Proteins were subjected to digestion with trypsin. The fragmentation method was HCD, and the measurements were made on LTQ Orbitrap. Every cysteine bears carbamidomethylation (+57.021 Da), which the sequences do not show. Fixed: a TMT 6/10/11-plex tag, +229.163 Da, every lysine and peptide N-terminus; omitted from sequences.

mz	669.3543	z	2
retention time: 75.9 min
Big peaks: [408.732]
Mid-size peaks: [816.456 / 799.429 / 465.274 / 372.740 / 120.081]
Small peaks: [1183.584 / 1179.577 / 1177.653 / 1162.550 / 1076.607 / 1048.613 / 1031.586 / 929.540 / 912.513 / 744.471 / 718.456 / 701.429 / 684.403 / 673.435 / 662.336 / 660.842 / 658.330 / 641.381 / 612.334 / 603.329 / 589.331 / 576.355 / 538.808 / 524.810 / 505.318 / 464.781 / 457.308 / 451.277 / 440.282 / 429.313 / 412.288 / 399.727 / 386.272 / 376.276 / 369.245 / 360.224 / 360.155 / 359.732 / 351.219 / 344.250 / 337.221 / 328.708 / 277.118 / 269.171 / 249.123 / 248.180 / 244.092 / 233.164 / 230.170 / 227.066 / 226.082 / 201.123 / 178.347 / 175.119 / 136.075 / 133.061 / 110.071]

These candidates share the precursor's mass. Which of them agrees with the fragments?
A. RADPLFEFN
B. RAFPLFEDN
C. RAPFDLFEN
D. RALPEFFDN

RAPFDLFEN, listed as C. How many b and y ions match? 6 for A, 6 for B, 12 for C and 4 for D.

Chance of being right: 0.99
Identified fragments: 120.081 = Imm-F | 133.061 = y1 | 230.170 = cleaved tag | 244.092 = y2-H2O | 249.123 = internal-FE-CO | 277.118 = internal-FE | 351.219 = b4++ | 360.155 = internal-PFD | 386.272 = b1 | 399.727 = b5-H2O++ | 408.732 = b5++ | 429.313 = a2 | 440.282 = b2-NH3 | 457.308 = b2 | 465.274 = b6++ | 538.808 = b7++ | 603.329 = b8++ | 660.842 = parent-NH3++ | 673.435 = a4 | 684.403 = b4-NH3 | 701.429 = b4 | 799.429 = b5-NH3 | 816.456 = b5 | 912.513 = b6-NH3 | 929.540 = b6 | 1048.613 = a7 | 1076.607 = b7